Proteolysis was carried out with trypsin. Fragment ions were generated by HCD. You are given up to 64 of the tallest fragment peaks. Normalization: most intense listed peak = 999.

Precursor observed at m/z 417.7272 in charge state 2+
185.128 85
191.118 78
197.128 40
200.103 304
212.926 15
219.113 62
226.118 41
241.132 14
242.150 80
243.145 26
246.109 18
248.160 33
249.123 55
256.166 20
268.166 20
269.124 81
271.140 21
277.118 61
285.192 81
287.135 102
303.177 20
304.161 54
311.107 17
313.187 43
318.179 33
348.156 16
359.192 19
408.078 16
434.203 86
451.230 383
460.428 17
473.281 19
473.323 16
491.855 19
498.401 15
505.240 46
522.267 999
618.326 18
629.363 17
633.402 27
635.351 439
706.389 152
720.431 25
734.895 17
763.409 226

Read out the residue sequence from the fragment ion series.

The precursor m/z of 417.7272 at charge 2+ translates to a neutral mass of 833.440 Da.

y ladder, read from the C-terminal end, beginning with water plus a proton (19.018):
y2 304.161: +285.143 = maybe E + R, or V + W; order not shown
y3 451.230: +147.069 = F
y4 522.267: +71.037 = A
y5 635.351: +113.084 = L/I
y6 706.389: +71.038 = A
y7 763.409: +57.020 = G
Spacing between the final y ion and MH+: 71.04 = A

b ions, from the N-terminus, starting at a proton (1.007):
b? 200.103: +199.096 = maybe A + Q; order not shown
b? 313.187: +113.084 = L/I

What the steps support is AGALAF[285.143]; they leave the rest open. L is written for L/I.

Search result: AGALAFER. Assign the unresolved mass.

285.143 Da is ER, whose residues add up to 285.144.
Whole peptide: calculated 833.440 Da, measured 833.440.

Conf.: 0.99
Matched peaks: internal AL at 185.128 | internal AF-CO at 191.118 | b3 at 200.103 | internal AF at 219.113 | internal GAL at 242.150 | internal FE-CO at 249.123 | internal ALA at 256.166 | internal FE at 277.118 | a4 at 285.192 | y2-NH3 at 287.135 | y2 at 304.161 | b4 at 313.187 | y5²⁺ at 318.179 | internal AFE at 348.156 | y3-NH3 at 434.203 | y3 at 451.230 | y4-NH3 at 505.240 | y4 at 522.267 | y5-NH3 at 618.326 | y5 at 635.351 | y6 at 706.389 | y7 at 763.409